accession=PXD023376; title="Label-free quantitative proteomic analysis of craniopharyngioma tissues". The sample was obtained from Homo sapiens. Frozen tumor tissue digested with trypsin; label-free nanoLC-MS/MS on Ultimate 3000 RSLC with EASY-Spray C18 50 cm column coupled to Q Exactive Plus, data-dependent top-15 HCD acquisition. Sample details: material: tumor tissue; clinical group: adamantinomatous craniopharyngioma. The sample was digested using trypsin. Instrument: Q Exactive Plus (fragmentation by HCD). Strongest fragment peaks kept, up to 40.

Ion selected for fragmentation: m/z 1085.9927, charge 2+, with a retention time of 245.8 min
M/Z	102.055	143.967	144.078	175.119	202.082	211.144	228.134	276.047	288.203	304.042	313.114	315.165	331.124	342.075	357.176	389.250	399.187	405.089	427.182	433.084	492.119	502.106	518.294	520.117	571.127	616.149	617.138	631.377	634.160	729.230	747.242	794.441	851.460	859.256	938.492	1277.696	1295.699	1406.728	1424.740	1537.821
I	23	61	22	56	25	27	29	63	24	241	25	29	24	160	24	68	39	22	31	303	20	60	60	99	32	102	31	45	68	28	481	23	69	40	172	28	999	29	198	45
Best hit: not identified